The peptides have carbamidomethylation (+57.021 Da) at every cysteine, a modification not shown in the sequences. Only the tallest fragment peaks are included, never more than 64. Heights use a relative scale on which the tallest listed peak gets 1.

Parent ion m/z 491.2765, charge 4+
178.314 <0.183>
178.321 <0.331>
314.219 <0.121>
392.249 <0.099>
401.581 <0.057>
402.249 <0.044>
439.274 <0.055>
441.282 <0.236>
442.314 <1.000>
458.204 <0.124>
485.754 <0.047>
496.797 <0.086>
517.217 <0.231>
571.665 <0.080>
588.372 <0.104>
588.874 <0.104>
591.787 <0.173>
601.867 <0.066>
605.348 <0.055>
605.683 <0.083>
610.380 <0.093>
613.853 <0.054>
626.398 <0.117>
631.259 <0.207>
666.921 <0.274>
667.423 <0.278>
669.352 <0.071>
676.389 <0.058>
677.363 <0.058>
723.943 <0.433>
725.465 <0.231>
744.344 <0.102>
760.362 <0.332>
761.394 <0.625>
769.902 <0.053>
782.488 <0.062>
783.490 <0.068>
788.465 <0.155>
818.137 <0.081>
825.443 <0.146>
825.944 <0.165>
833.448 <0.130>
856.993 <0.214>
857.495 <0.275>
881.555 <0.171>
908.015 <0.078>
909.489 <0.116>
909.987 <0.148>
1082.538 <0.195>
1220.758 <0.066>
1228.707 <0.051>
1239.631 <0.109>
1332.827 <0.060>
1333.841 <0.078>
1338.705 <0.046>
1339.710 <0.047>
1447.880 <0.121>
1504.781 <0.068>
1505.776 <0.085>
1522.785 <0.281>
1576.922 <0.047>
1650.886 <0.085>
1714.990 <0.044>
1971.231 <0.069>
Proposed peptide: KAPKSPVGVQPILNEHTF
Match probability: 99%
Not ruled out: n/a
Modifications: none | Theoretical neutral mass: 1961.0734 Da | Intensity explained: 78% | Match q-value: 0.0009 | Source protein: Haptoglobin-related protein (HPR, P00739) | Taxon: Homo sapiens
Identified fragments: c3 314.22, b12(3+) 401.58, b13(3+) 439.27, c9(2+) 441.28, c4 442.31, y8(2+) 485.75, b10(2+) 496.80, z4 517.22, c16(3+) 571.67, b12(2+) 601.87, c17(3+) 605.35, c17(3+) isotope 605.68, c12(2+) 610.38, c6 626.40, z5 631.26, c13(2+) 666.92, c13(2+) isotope 667.42, z12(2+) 669.35, y12(2+) 677.36, c14(2+) 723.94, c7 725.47, z6 744.34, y6 760.36, z14(2+) 761.39, c8 782.49, c15(2+) 788.47, z15(2+) 825.44, z15(2+) isotope 825.94, y15(2+) 833.45, c16(2+) 856.99, c16(2+) isotope 857.50, c9 881.56, z17(2+) 909.49, z17(2+) isotope 909.99, z9 1082.54, z11+1 1239.63, c13 1332.83, c13 isotope 1333.84, z12+1 1338.71, z12+1 isotope 1339.71, z14+1 1522.79, z15+1 1650.89

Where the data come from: Organism: Homo sapiens. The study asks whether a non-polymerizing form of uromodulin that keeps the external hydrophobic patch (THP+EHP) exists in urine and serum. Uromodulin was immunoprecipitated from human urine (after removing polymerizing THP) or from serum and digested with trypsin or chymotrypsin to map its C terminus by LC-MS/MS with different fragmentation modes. Conditions of this sample: method: Orbitrap Fusion Lumos, chymotrypsin digest, EThcD. Digestion of the proteins employed chymotrypsin. The fragments were produced by EThcD.